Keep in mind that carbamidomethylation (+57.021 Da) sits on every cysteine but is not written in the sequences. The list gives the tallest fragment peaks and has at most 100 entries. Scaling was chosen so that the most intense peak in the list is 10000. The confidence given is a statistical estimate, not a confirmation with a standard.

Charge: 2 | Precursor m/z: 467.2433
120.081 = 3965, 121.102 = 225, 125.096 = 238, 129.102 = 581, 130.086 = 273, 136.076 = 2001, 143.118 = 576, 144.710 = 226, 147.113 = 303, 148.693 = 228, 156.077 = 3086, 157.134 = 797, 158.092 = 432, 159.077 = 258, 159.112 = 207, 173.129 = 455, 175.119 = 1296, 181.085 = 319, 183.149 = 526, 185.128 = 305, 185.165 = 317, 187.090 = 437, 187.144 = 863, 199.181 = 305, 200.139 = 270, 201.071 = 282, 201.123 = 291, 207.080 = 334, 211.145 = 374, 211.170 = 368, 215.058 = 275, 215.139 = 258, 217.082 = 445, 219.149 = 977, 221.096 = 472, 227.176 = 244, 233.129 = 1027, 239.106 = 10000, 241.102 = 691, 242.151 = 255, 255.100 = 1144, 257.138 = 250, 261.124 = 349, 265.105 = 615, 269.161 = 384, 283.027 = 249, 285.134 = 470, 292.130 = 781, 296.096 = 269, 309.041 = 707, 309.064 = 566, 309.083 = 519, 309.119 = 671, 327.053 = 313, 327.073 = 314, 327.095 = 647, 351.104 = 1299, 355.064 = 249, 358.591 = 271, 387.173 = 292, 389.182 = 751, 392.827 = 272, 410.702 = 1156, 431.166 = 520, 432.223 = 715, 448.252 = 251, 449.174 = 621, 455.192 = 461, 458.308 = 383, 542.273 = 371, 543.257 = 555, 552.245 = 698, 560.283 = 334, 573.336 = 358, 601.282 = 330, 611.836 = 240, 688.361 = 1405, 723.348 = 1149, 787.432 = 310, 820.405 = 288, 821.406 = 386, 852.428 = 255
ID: LPYQYLH
Confidence: 99%
Modified residues: none; Formula: C46H64N10O11; Calculated mass: 932.4756 Da; Bond coverage: 6 of 6; Protein: Endoplasmic reticulum protein SC65 (P3H4, Q92791); Precursor neutral mass: 932.472 Da; Termini: one end was not made by the enzyme; Order not shown by the fragments: none
What each peak is:
mz,ion
156.077,y1
136.076,imm(Y)
410.702,y6++
723.348,y5
432.223,y3
543.257,y4-NH3
183.149,a2
269.161,y2
211.145,b2
542.273,y4-H2O
560.283,y4
820.405,y6

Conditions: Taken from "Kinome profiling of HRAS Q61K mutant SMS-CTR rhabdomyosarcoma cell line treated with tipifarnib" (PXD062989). Sampled organism(s): Homo sapiens. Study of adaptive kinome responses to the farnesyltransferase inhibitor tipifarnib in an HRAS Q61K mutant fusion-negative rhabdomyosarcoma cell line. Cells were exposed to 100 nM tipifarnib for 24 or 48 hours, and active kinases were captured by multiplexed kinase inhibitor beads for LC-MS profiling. Conditions of this sample: strain: SMS-CTR; material: rhabdomyosarcoma cell line; genotype: HRAS Q61K mutant; extract: multiplexed kinase inhibitor bead enrichment. enzyme=trypsin. For these measurements the instrument was Q Exactive HF and fragmentation was done by HCD.